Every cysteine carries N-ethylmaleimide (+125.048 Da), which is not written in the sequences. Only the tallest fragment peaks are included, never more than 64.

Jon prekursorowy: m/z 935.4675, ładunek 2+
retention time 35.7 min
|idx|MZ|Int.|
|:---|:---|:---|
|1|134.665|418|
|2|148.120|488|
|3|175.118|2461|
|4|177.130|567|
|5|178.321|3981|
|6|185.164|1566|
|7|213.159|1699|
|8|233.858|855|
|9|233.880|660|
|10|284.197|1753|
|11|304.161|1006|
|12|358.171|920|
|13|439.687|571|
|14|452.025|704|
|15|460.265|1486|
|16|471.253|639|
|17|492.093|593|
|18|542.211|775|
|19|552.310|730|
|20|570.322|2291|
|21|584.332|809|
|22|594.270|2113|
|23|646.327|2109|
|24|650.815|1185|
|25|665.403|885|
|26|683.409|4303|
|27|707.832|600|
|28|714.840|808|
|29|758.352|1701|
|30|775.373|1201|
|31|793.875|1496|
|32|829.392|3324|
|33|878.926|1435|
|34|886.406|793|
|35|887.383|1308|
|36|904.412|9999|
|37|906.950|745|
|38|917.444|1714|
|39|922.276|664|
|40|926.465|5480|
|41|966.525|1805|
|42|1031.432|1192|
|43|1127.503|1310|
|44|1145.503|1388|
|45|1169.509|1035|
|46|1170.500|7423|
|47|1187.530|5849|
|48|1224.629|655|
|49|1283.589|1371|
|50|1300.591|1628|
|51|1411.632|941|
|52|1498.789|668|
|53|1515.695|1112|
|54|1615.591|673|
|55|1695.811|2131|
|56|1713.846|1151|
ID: LVAASQLPADEEGERER
How sure: near certain, 99%
Lower-ranked matches: none
Mods: none
Calculated mass: 1868.9228 Da
Error: -1.3 ppm
Share of listed intensity explained: 79%
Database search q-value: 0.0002
Precursor neutral mass: 1868.920 Da
Peak labels: 175.118 y1+; 185.164 a2+; 213.159 b2+; 284.197 b3+; 304.161 y2+; 358.171 internal AASQ; 460.265 y3+; 542.211 internal PADEE; 552.310 b6-H2O+; 570.322 b6+; 594.270 y10++; 646.327 y5+; 650.815 y11++; 665.403 b7-H2O+; 683.409 b7+; 714.840 y12++; 758.352 y13++; 775.373 y6+; 793.875 y14++; 829.392 y15++; 878.926 y16++; 886.406 y7-H2O+; 887.383 y7-NH3+; 904.412 y7+; 926.465 prec-H2O++; 966.525 b10+; 1169.509 y10-H2O+; 1170.500 y10-NH3+; 1187.530 y10+; 1224.629 b12+; 1283.589 y11-NH3+; 1300.591 y11+; 1411.632 y12-NH3+; 1515.695 y13+; 1695.811 b16+

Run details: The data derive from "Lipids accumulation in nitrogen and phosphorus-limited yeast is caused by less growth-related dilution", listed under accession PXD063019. Organisms in this study: Yarrowia lipolytica and Rhodotorula toruloides. Proteins were proteolysed with trypsin. These are HCD spectra.